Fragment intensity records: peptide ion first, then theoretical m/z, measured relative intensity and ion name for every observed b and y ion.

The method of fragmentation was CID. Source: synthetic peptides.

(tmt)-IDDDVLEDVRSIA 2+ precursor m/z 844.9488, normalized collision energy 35
(1346.643, 9) [y12]
(1243.625, 4) [b9]
(1231.616, 16) [y11]
(1144.557, 100) [b8]
(1116.589, 23) [y10]
(1029.530, 13) [b7]
(1001.563, 27) [y9]
(902.494, 4) [y8]
(900.488, 8) [b6]
(800.425, 48) [b12^2+]
(789.410, 3) [y7]
(787.404, 17) [b5]
(743.883, 17) [b11^2+]
(700.367, 15) [b10^2+]
(688.335, 32) [b4]
(660.367, 8) [y6]
(616.312, 3) [y11^2+]
(573.308, 30) [b3]
(545.341, 94) [y5]
(501.285, 2) [y9^2+]
(458.281, 19) [b2]
(446.272, 2) [y4]
(343.254, 7) [b1]

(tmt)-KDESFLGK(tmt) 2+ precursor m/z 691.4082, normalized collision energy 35
(1024.551, 13) [y7]
(1006.541, 12) [b7]
(949.519, 20) [b6]
(909.524, 75) [y6]
(836.435, 14) [b5]
(780.482, 31) [y5]
(602.335, 24) [b3]
(546.381, 21) [y3]
(475.263, 2) [b6^2+]
(473.292, 100) [b2]
(433.297, 37) [y2]
(376.276, 14) [y1]
(345.187, 1) [b4^2+]

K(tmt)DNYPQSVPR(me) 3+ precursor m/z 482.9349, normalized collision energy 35
(750.398, 29) [b4]
(697.399, 20) [y6]
(600.346, 4) [y5]
(587.335, 13) [b3]
(581.309, 7) [b8^2+]
(531.775, 4) [b7^2+]
(473.292, 6) [b2]
(472.288, 11) [y4]
(430.735, 6) [y7^2+]
(424.229, 6) [b5^2+]
(385.256, 3) [y3]
(375.703, 19) [b4^2+]
(349.203, 100) [y6^2+]
(286.187, 7) [y2]
(189.135, 1) [y1]

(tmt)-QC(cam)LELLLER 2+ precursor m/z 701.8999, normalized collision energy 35
(1228.681, 63) [b8]
(1099.638, 39) [b7]
(1045.571, 60) [y8]
(986.554, 75) [b6]
(885.540, 24) [y7]
(873.470, 71) [b5]
(772.456, 17) [y6]
(760.386, 100) [b4]
(643.414, 64) [y5]
(631.344, 15) [b3]
(530.330, 9) [y4]
(518.259, 22) [b2]
(417.246, 8) [y3]
(358.229, 27) [b1]
(304.162, 4) [y2]

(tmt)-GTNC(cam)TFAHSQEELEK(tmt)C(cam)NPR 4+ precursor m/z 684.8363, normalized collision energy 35
(1118.525, 1) [b8]
(1038.013, 3) [y15^2+]
(1032.546, 1) [y6]
(987.489, 17) [y14^2+]
(981.466, 29) [b7]
(917.417, 4) [b14^2+]
(913.954, 33) [y13^2+]
(910.429, 14) [b6]
(903.503, 3) [y5]
(878.436, 59) [y12^2+]
(854.742, 9) [b18^3+]
(852.896, 3) [b13^2+]
(822.391, 10) [b17^3+]
(817.385, 2) [y18^3+]
(809.906, 100) [y11^2+]
(796.354, 9) [b12^2+]
(784.377, 4) [b16^3+]
(783.702, 1) [y17^3+]
(766.390, 24) [y10^2+]
(763.361, 13) [b5]
(745.688, 10) [y16^3+]
(731.833, 8) [b11^2+]
(731.033, 5) [b15^3+]
(702.361, 11) [y9^2+]
(667.311, 5) [b10^2+]
(662.313, 9) [b4]
(658.662, 8) [y14^3+]
(637.840, 13) [y8^2+]
(609.639, 6) [y13^3+]
(603.282, 14) [b9^2+]
(585.960, 27) [y12^3+]
(573.319, 15) [y7^2+]
(559.766, 12) [b8^2+]
(546.245, 11) [y4]
(516.777, 2) [y6^2+]
(502.282, 6) [b3]
(452.255, 10) [y5^2+]
(388.239, 3) [b2]
(386.215, 1) [y3]
(272.172, 3) [y2]

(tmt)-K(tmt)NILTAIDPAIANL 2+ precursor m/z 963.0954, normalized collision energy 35
(1609.009, 1) [b11]
(1495.925, 2) [b10]
(1327.835, 43) [b8]
(1212.808, 16) [b7]
(1099.724, 5) [b6]
(1028.687, 4) [b5]
(927.639, 5) [b4]
(897.504, 42) [y9]
(840.527, 20) [b12^2+]
(814.555, 3) [b3]
(805.008, 35) [b11^2+]
(748.466, 27) [b10^2+]
(713.383, 9) [y7]
(664.421, 100) [b8^2+]
(606.908, 11) [b7^2+]
(598.356, 12) [y6]
(587.428, 1) [b1]